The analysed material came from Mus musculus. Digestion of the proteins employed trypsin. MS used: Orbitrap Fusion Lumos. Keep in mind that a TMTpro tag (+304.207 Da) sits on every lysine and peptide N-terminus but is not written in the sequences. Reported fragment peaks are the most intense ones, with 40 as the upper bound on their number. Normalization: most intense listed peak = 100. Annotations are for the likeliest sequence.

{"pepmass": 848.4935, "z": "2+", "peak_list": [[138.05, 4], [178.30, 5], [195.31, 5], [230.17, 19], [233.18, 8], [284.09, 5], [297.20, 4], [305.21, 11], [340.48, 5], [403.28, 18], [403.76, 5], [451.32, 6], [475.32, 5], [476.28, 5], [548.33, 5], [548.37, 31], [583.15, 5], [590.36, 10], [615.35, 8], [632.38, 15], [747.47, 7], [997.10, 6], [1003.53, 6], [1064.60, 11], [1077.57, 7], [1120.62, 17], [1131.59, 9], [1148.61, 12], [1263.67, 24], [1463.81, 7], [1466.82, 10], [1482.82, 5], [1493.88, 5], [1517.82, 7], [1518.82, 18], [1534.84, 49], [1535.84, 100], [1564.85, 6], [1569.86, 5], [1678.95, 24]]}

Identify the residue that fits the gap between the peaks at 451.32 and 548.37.
For a gap of 97.05, the match is proline (P), with residue mass 97.05.

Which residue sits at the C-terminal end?
Lysine, K.

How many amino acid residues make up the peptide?
Length: 11 residues.

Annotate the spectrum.
y1: 451.32
y2: 548.37
y5: 747.47
y8: 1064.60
b2: 476.28
b3: 632.38
b8: 1077.57
b9: 1148.61
b3-17: 615.35
b7-17: 1003.53
b9-17: 1131.59
a9: 1120.62
cleaved tag: 305.21

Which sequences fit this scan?
1. GNRPGYAGAPK: high

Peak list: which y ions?
y1, y2, y5 and y8.

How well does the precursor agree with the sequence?
The calculated m/z equals 848.4929; accordingly, the error equals +0.7 ppm.

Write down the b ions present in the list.
b2, b3, b8 and b9.